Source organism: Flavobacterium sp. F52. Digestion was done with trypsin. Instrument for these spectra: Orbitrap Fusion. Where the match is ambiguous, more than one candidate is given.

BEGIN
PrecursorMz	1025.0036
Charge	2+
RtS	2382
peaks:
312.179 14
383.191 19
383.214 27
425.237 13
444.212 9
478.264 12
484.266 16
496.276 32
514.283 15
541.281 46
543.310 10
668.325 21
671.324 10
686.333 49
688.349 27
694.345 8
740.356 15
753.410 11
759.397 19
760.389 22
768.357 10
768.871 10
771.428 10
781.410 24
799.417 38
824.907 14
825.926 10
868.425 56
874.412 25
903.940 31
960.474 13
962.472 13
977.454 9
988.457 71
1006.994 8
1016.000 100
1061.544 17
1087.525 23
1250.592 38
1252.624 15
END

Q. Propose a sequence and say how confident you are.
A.
  ELASLGDIYVNDAFGTAHR (confident)

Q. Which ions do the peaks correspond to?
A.
- 312.179: y2
- 383.191: b4-H2O
- 383.214: y3
- 484.266: y4
- 496.276: b5-H2O
- 514.283: b5
- 541.281: y5
- 668.325: b7-H2O
- 671.324: y6-NH3
- 686.333: b7
- 688.349: y6
- 759.397: y7
- 768.357: y14^2
- 781.410: b8-H2O
- 799.417: b8
- 824.907: y15^2
- 868.425: y16^2
- 874.412: y8
- 903.940: y17^2
- 960.474: y18^2
- 962.472: b9
- 988.457: y9
- 1016.000: parent-H2O^2
- 1061.544: b10
- 1087.525: y10
- 1250.592: y11

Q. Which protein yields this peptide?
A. Phosphoglycerate kinase (pgk, A0AAC9CYZ8, Flavobacterium anhuiense), residues 131 to 149.

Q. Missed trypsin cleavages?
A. None were missed.

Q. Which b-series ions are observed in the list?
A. b5, b7, b8, b9 and b10.